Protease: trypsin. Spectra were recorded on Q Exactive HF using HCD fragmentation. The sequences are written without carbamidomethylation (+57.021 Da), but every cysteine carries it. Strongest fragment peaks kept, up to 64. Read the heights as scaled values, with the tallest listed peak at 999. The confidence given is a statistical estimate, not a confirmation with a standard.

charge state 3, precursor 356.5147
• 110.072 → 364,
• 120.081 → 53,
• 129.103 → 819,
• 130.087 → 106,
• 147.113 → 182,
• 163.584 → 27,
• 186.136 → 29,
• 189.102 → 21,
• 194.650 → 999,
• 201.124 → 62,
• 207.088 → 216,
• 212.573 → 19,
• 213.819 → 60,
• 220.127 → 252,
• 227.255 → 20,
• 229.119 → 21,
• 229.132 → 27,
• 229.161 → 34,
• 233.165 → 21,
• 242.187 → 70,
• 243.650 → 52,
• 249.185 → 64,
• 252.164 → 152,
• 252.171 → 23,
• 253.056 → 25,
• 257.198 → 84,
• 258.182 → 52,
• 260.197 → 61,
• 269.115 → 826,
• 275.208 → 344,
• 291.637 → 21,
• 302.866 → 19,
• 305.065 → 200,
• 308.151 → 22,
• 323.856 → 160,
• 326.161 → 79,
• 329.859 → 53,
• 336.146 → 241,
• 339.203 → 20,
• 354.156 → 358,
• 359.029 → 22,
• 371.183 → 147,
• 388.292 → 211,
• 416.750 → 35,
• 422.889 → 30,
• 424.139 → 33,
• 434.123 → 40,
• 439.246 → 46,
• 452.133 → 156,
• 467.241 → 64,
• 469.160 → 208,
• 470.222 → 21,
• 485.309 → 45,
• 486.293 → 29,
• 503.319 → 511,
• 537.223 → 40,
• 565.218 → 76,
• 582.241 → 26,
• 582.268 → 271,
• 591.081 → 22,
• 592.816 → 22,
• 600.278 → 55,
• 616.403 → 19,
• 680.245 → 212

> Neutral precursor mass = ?
The value is 1066.522 Da, the product of (m/z − 1.00728) and 3.

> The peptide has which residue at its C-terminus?
That is lysine (K).

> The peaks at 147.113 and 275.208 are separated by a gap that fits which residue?
Delta = 128.095; match: lysine (K) (residue mass 128.095).

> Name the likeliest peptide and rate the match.
1) HS(+79.97)FIDLKK [99%]

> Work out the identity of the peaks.
y(1) (147.113); y(2) (275.208); y(3) (388.292); y(3)^2+ (194.650); y(4) (503.319); y(4)^2+ (252.164); y(5) (616.403); b(2) (305.065); b(3) (452.133); b(4) (565.218); b(5) (680.245); y(1)-18 (129.103); y(1)-17 (130.087); y(2)-18 (257.198); y(2)-17 (258.182); y(3)-17^2+ (186.136); y(4)-18 (485.309); y(4)-17 (486.293); y(4)-17^2+ (243.650); y(7)-98^2+ (416.750); b(2)-98 (207.088); b(3)-98 (354.156); b(3)-18 (434.123); b(4)-98 (467.241); b(5)-98 (582.268); b(5)-98^2+ (291.637); a(3) (424.139); a(4) (537.223); prec-98^3+ (323.856); internal-ID-28 (201.124); internal-ID (229.119); internal-LK (242.187); immonium H (110.072); immonium F (120.081)

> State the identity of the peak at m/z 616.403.
The signal at m/z 616.403 corresponds to y(5), namely the last 5 residues (IDLKK), charge 1+.